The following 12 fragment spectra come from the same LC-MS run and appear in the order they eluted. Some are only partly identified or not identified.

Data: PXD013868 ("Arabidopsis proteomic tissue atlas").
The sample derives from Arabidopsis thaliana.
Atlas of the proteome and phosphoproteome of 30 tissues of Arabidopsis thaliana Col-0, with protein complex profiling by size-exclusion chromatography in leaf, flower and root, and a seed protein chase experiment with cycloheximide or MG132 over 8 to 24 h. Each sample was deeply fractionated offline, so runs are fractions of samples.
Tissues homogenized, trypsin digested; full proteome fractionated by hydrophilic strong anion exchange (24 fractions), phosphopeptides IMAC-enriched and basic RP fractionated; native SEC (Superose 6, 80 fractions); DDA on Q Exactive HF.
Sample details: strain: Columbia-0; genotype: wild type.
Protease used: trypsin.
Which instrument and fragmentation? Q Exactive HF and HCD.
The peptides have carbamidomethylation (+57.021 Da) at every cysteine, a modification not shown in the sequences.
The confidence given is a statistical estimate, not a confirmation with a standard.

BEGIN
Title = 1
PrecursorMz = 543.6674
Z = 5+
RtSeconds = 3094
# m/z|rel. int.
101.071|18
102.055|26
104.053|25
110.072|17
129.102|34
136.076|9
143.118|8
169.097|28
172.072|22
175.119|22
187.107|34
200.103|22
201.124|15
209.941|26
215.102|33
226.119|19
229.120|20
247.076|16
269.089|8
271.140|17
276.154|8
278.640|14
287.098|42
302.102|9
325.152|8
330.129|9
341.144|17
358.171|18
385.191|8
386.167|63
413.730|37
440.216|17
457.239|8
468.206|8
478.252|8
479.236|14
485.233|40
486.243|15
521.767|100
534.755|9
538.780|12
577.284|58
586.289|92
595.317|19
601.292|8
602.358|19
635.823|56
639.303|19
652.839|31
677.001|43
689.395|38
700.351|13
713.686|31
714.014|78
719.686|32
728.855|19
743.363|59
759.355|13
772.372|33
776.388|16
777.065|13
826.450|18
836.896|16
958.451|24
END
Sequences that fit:
#1 VDGNVAQLDKESGEVESEHSGLKER selected as M+2, 98%
Peak annotations:
| m/z | ion |
|---|---|
| 521.767 | y9++ |
| 586.289 | y10++ |
| 386.167 | b4 |
| 743.363 | y20+++ |
| 577.284 | y10-H2O++ |
| 635.823 | y11++ |
| 677.001 | y18+++ |
| 287.098 | internal DGN |
| 485.233 | b5 |
| 689.395 | y6 |
| 413.730 | y7++ |
| 187.107 | a2 |
| 215.102 | b2 |
| 772.372 | y14++ |
| 719.686 | y19+++ |
| 102.055 | immonium E |
| 958.451 | y17++ |
| 200.103 | internal AQ |
| 172.072 | internal GN |
| 175.119 | y1 |
| 229.120 | internal LD |
| 728.855 | y13++ |
| 602.358 | y5 |
| 639.303 | y17+++ |
| 826.450 | y7 |
| 358.171 | a4 |
| 101.071 | immonium Q |
| 110.072 | immonium H |
| 271.140 | internal GNV |
| 836.896 | y15++ |
| 776.388 | y21+++ |
| 201.124 | internal LD-CO |
| 486.243 | y13+++ |
| 700.351 | y12++ |
| 468.206 | b5-NH3 |
| 457.239 | a5 |
| 478.252 | y8++ |
| 276.154 | y7+++ |

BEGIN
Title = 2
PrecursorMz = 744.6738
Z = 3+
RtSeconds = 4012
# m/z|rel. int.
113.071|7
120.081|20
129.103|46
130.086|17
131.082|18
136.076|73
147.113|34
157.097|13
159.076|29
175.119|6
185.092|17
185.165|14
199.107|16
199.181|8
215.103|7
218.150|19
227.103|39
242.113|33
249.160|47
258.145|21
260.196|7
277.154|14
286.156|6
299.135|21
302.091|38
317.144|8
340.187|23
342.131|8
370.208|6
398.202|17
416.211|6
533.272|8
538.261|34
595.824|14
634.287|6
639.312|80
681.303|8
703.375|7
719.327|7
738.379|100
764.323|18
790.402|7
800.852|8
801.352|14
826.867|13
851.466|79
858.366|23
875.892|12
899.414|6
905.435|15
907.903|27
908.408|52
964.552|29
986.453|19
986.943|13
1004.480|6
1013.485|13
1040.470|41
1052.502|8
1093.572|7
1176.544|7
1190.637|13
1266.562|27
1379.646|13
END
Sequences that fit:
#1 GTTGVVDYTCYEDM[Oxidation]KYALK selected as M+2, 99%
Peak annotations:
| m/z | ion |
|---|---|
| 136.076 | immonium Y |
| 908.408 | y14++ 13C |
| 129.103 | y1-H2O |
| 147.113 | y1 |
| 242.113 | b3-H2O |
| 159.076 | b2 |
| 907.903 | y14++ |
| 858.366 | y13++ |
| 299.135 | b4-H2O |
| 258.145 | internal TGV |
| 131.082 | a2 |
| 398.202 | b5-H2O |
| 130.086 | y1-NH3 |
| 801.352 | y12++ 13C |
| 1013.485 | y8 |
| 317.144 | b4 |
| 800.852 | y12++ |
| 719.327 | y11++ |
| 260.196 | y2 |
| 1176.544 | y9 |
| 416.211 | b5 |

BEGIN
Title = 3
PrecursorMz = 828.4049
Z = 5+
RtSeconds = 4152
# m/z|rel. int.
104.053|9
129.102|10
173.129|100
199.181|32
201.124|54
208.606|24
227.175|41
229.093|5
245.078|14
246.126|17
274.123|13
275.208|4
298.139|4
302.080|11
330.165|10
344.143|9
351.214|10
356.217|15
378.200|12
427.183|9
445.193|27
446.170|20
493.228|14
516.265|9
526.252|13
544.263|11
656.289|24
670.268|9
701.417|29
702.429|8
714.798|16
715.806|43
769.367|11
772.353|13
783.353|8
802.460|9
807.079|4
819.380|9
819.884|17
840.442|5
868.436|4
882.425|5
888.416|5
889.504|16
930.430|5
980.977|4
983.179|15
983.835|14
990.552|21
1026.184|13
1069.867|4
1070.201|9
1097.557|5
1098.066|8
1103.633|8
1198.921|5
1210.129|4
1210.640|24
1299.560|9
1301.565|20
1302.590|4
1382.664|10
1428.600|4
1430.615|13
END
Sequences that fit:
#1 TVEDVGTNNMETDTLVSHPENHLVANSELTSTPVTEKK selected as M+1, 45%
#2 TVEDVGTNNMETDTLVSHPEN[Deamidated]HLVANSELTSTPVTEKK, 20%
#3 TVEDVGTNNMETDTLVSHPENHLVAN[Deamidated]SELTSTPVTEKK, 20%
The 1 Da shift has two readings: isotope or deamidation.
Peak annotations under the best match:
| m/z | ion |
|---|---|
| 173.129 | a2 |
| 201.124 | b2 |
| 701.417 | y6 |
| 445.193 | b4 |
| 990.552 | y9 |
| 889.504 | y8 |
| 983.179 | y27+++ |
| 526.252 | b5-H2O |
| 1026.184 | y28+++ |
| 544.263 | b5 |
| 330.165 | b3 |
| 351.214 | y6++ |
| 129.102 | y1-H2O |
| 427.183 | b4-H2O |
| 1070.201 | y29+++ 13C |
| 516.265 | a5 |
| 104.053 | immonium M |
| 802.460 | y7 |
| 344.143 | internal VED |
| 1098.066 | y20++ 13C |
| 1103.633 | y10 |
| 1097.557 | y20++ |
| 930.430 | b9 |
| 275.208 | y2 |
| 1069.867 | y29+++ |

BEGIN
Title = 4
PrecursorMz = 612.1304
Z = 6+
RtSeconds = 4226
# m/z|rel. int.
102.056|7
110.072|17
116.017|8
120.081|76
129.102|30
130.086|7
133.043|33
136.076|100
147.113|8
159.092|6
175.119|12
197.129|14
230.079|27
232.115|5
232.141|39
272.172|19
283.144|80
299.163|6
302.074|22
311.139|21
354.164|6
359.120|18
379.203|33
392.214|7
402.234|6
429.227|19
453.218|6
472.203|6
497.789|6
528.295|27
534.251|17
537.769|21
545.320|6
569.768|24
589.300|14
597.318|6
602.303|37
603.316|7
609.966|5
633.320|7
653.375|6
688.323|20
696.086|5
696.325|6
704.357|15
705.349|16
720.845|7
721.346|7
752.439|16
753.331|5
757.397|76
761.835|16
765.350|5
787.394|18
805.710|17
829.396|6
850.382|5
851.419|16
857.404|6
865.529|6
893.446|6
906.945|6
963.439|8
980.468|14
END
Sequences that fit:
#1 KWNVCVVGTHDLYEHPHINDLAYM[Oxidation]PANKDGR selected as M+2, 95%
Peak annotations:
| m/z | ion |
|---|---|
| 136.076 | immonium Y |
| 757.397 | y7 |
| 232.141 | y2 |
| 379.203 | y7++ |
| 133.043 | immonium C(cam) |
| 528.295 | b4 |
| 230.079 | internal ND |
| 569.768 | y10++ |
| 537.769 | y10-CH4SO++ |
| 688.323 | b5 |
| 429.227 | b3 |
| 787.394 | b6 |
| 534.251 | y9++ |
| 110.072 | immonium H |
| 805.710 | b20+++ |
| 705.349 | b12++ |
| 851.419 | b14++ |
| 589.300 | y5 |
| 175.119 | y1 |
| 102.056 | immonium E |
| 857.404 | y15-NH3++ |
| 159.092 | y4+++ |
| 609.966 | y16+++ |

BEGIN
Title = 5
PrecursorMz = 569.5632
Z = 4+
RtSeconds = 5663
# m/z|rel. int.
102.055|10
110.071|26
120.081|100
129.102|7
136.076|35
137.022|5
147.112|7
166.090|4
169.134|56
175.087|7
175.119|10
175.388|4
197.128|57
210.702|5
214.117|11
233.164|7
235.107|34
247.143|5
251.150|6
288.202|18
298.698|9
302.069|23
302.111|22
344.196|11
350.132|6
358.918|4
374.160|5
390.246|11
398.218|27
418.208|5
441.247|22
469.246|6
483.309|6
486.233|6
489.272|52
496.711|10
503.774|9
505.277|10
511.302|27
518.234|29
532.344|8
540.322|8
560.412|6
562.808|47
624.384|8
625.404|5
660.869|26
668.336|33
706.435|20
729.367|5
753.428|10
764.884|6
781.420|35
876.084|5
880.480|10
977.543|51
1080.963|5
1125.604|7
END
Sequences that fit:
#1 FLHIIENSPVFPVLYDSKR selected as M+1, 98%
Peak annotations:
| m/z | ion |
|---|---|
| 120.081 | immonium F |
| 197.128 | internal PV |
| 169.134 | internal PV-CO |
| 489.272 | y8++ |
| 977.543 | y8 |
| 562.808 | y9++ |
| 781.420 | y6 |
| 136.076 | immonium Y |
| 668.336 | y5 |
| 511.302 | b4 |
| 398.218 | b3 |
| 110.071 | immonium H |
| 660.869 | y11++ |
| 441.247 | internal PVFP |
| 344.196 | internal PVF |
| 390.246 | y3 |
| 175.119 | y1 |
| 505.277 | y4 |
| 880.480 | y7 |
| 102.055 | immonium E |
| 753.428 | b6 |
| 624.384 | b5 |
| 233.164 | a2 |
| 483.309 | a4 |
| 469.246 | b8-NH3++ |
| 251.150 | internal LH |
| 247.143 | internal VF |

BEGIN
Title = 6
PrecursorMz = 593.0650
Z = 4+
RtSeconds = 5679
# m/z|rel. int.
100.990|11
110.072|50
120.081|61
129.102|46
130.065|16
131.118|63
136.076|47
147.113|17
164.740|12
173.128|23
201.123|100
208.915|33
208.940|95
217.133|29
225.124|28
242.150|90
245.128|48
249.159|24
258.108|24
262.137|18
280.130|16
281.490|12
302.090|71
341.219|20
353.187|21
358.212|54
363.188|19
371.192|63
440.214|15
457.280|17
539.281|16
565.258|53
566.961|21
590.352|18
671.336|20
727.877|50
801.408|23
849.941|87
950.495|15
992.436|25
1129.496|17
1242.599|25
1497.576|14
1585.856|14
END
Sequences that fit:
#1 LQEVSLPFLVLHGDDDKVTDK selected as M+1, 99%
Peak annotations:
| m/z | ion |
|---|---|
| 201.123 | internal SL |
| 242.150 | b2 |
| 849.941 | y15++ |
| 371.192 | b3 |
| 120.081 | immonium F |
| 358.212 | internal LPF |
| 565.258 | y10++ |
| 110.072 | immonium H |
| 727.877 | y13++ |
| 245.128 | internal PF |
| 129.102 | y1-H2O |
| 217.133 | internal PF-CO |
| 225.124 | b2-NH3 |
| 992.436 | y9 |
| 1242.599 | y11 |
| 258.108 | internal QE |
| 173.128 | internal SL-CO |
| 801.408 | y14++ |
| 566.961 | y15+++ |
| 353.187 | y6++ |
| 671.336 | y12++ |
| 363.188 | y3 |
| 262.137 | y2 |
| 590.352 | y5 |
| 457.280 | internal PFLV |
| 147.113 | y1 |
| 1129.496 | y10 |
| 539.281 | b5-H2O |

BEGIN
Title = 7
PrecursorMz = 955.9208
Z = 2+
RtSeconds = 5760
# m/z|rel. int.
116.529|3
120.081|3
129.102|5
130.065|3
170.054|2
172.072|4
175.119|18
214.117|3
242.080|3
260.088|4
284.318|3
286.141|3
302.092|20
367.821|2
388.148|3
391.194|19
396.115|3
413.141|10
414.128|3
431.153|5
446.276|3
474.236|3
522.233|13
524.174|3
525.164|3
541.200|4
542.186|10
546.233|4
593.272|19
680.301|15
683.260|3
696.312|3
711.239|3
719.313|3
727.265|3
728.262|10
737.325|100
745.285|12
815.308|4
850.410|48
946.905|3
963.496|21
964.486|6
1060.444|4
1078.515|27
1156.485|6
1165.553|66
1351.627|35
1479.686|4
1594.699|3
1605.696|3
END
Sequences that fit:
#1 GNSGDQWSDLLGSAMSER selected as M+1, 99%
Peak annotations:
| m/z | ion |
|---|---|
| 737.325 | y7 |
| 1165.553 | y11 |
| 850.410 | y8 |
| 1351.627 | y12 |
| 1078.515 | y10 |
| 963.496 | y9 |
| 593.272 | y5 |
| 391.194 | y3 |
| 175.119 | y1 |
| 680.301 | y6 |
| 522.233 | y4 |
| 745.285 | b7 |
| 728.262 | b7-NH3 |
| 413.141 | b5-H2O |
| 542.186 | b6-NH3 |
| 1156.485 | b11-NH3 |
| 431.153 | b5 |
| 1060.444 | b10 |
| 541.200 | b6-H2O |
| 260.088 | internal SGD |
| 815.308 | b8-NH3 |
| 172.072 | b2 |
| 1479.686 | y13 |
| 1594.699 | y14 |
| 946.905 | p-NH3++ |
| 388.148 | internal SGDQ |
| 719.313 | y7-H2O |
| 414.128 | b5-NH3 |
| 242.080 | b3-NH3 |

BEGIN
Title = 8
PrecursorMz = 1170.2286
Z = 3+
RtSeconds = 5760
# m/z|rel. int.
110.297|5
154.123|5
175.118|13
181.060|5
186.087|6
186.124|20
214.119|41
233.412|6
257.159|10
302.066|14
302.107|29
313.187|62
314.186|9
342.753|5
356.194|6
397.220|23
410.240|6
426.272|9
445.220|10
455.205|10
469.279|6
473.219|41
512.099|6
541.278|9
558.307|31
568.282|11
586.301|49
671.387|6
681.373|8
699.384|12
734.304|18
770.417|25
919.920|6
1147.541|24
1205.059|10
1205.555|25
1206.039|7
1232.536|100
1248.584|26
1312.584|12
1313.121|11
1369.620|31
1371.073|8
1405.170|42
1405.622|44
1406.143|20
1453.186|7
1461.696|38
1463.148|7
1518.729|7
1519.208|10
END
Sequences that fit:
#1 AGGVGMILANGASN[Deamidated]GEGLVGDAHLIPACAVGSNEGDR selected as M+1, 90%
Peak annotations:
| m/z | ion |
|---|---|
| 1232.536 | y12 |
| 586.301 | b7 |
| 1405.170 | y29++ |
| 473.219 | b6 |
| 214.119 | internal GGV |
| 1461.696 | y30++ |
| 1369.620 | y28++ |
| 558.307 | a7 |
| 1248.584 | y25++ |
| 1205.555 | y24++ 13C |
| 770.417 | b9 |
| 1147.541 | y23++ |
| 734.304 | y7 |
| 175.118 | y1 |
| 699.384 | b8 |
| 1312.584 | y27++ |
| 568.282 | b7-H2O |
| 445.220 | a6 |
| 455.205 | b6-H2O |
| 1205.059 | y24++ |
| 681.373 | b8-H2O |
| 1453.186 | y30-NH3++ |
| 671.387 | a8 |
| 919.920 | y18++ |
| 186.087 | b3 |
| 356.194 | internal LANG |

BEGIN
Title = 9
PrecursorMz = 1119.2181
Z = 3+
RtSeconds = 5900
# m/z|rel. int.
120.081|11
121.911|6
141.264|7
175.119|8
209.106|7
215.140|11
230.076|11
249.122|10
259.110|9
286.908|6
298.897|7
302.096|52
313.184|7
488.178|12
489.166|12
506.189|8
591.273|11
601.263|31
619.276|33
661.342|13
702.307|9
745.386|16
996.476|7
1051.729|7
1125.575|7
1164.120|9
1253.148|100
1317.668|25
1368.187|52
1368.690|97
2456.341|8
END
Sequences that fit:
#1 EFDNLTEPSAYELLLEPAPQPATNPGNNRR selected as M+2, 90%
Peak annotations:
| m/z | ion |
|---|---|
| 1253.148 | y23++ |
| 1368.690 | y25++ 13C |
| 1368.187 | y25++ |
| 619.276 | b5 |
| 601.263 | b5-H2O |
| 1317.668 | y24++ |
| 745.386 | y14++ |
| 661.342 | y12++ |
| 489.166 | b4-NH3 |
| 488.178 | b4-H2O |
| 215.140 | internal LT |
| 120.081 | immonium F |
| 230.076 | internal DN |
| 249.122 | a2 |
| 702.307 | b6-H2O |
| 259.110 | b2-H2O |
| 506.189 | b4 |
| 175.119 | y1 |

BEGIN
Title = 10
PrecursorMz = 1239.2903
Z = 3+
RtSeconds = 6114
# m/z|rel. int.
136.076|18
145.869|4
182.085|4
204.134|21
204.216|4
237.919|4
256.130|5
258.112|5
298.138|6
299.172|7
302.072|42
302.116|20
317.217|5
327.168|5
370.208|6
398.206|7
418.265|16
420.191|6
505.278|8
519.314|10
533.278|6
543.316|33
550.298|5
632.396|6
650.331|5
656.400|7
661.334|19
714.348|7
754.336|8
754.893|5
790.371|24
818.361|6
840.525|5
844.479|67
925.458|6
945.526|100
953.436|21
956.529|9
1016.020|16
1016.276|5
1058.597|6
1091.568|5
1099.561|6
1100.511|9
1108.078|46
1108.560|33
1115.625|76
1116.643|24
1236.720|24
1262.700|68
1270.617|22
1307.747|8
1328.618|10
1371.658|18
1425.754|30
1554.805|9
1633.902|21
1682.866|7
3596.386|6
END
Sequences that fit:
#1 DGVNPYTAGPVDAAPAEAQGAEPSAAAPEAVLALPAIDK selected as M+1, 60%
Peak annotations:
| m/z | ion |
|---|---|
| 543.316 | y5 |
| 1236.720 | y12 |
| 790.371 | a8 |
| 1633.902 | y17 |
| 136.076 | immonium Y |
| 1328.618 | b14 |
| 1307.747 | y13 |
| 656.400 | y6 |
| 818.361 | b8 |
| 840.525 | y8 |

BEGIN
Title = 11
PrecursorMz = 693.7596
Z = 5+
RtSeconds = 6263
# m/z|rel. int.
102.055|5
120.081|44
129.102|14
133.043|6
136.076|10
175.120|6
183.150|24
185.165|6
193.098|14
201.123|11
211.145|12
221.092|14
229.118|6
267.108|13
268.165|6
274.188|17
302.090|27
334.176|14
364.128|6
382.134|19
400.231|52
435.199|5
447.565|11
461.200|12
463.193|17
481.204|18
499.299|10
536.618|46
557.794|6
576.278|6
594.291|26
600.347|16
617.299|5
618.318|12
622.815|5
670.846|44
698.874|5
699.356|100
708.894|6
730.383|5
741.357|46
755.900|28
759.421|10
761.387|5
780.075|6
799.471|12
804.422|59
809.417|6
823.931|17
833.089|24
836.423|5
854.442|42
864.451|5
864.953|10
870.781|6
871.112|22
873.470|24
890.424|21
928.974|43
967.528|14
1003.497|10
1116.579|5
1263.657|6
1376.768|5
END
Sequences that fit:
#1 EHDVLFLLCIRPSFEPLGPEEADKATVPQR selected as M+1, 99%
Peak annotations:
| m/z | ion |
|---|---|
| 699.356 | y13++ |
| 804.422 | y15++ |
| 400.231 | y3 |
| 536.618 | y15+++ |
| 741.357 | b6 |
| 670.846 | y12++ |
| 120.081 | immonium F |
| 928.974 | b15++ |
| 854.442 | b7 |
| 755.900 | y14++ |
| 594.291 | b5 |
| 183.150 | internal PL-CO |
| 833.089 | y22+++ |
| 871.112 | y23+++ 13C |
| 382.134 | b3 |
| 481.204 | b4 |
| 463.193 | b4-H2O |
| 600.347 | y5 |
| 967.528 | b8 |
| 267.108 | b2 |
| 461.200 | internal PSFE |
| 799.471 | y7 |
| 211.145 | internal PL |
| 201.123 | internal TV |
| 447.565 | y12+++ |
| 864.953 | b14++ 13C |
| 499.299 | y4 |
| 557.794 | y10++ |
| 364.128 | b3-H2O |
| 268.165 | internal PLG |
| 133.043 | immonium C(cam) |
| 870.781 | y23+++ |
| 175.120 | y1 |
| 576.278 | b5-H2O |
| 698.874 | b11++ |
| 836.423 | b7-H2O |
| 102.055 | a1 |
| 864.451 | b14++ |

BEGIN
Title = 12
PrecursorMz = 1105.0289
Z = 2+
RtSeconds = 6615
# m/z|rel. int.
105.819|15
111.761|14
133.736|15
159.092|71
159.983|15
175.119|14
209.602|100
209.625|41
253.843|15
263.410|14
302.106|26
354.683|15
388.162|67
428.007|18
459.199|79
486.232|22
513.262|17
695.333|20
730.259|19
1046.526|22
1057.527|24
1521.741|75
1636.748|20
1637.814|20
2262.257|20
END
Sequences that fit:
#1 NSWAIDPFGYSSTM[Oxidation]AYLLR selected as M+1, 90%
Peak annotations:
| m/z | ion |
|---|---|
| 459.199 | b4 |
| 1521.741 | y13 |
| 159.092 | immonium W |
| 388.162 | b3 |
| 1057.527 | y9 |
| 486.232 | internal WAID |
| 1636.748 | y14 |
| 175.119 | y1 |